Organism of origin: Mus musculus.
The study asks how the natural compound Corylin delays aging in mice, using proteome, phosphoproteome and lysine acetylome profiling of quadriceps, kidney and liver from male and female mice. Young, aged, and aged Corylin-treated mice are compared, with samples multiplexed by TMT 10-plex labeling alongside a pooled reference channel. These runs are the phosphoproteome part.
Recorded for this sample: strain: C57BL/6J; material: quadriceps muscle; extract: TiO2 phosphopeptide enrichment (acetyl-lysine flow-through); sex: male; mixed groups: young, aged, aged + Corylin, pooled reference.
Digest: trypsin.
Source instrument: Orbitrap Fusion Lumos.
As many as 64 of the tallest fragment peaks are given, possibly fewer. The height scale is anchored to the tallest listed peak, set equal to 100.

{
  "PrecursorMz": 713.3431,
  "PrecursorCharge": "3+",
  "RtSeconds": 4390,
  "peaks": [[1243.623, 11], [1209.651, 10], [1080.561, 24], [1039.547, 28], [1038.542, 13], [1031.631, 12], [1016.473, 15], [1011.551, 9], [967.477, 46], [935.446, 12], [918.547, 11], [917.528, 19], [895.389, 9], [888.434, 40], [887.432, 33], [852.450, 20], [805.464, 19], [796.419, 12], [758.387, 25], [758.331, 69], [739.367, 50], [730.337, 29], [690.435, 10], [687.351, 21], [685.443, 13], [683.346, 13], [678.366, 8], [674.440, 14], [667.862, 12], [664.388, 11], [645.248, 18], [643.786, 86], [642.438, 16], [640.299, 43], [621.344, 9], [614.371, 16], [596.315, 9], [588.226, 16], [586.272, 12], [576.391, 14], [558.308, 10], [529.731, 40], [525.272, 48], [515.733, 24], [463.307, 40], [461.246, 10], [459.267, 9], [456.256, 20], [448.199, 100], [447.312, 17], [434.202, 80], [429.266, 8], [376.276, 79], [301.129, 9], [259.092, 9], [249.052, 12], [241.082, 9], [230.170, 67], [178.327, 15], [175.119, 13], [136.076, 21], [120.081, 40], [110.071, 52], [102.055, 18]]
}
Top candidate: [TMT6plex]-Y[Phospho]DGIHYLDIVDC[Methylthio]K[TMT6plex] (high)
Elemental formula: C87[13C]8H147N18[15N]2O29PS2
Theoretical neutral mass: 2137.0031 Da
Precursor mass error: +2.0 ppm
Bond coverage: 11 of 12
Protein match: Titin (Ttn, A2ASS6)
Residues: 1897-1909
Organism: Mus musculus
Order not shown by the fragments: Y1-D2
Peak identities: 110.071 is H immonium, 136.076 is Y immonium, 230.170 is whole tag, 301.129 is HY internal, 376.276 is y1, 448.199 is b5(2+), 525.272 is y2, 529.731 is b6(2+), 586.272 is b7(2+), 588.226 is b2, 640.299 is y3, 643.786 is b8(2+), 645.248 is b3, 730.337 is a4, 739.367 is y4, 758.331 is b4, 852.450 is y5, 895.389 is b5, 967.477 is y6, 1080.561 is y7, 1243.623 is y8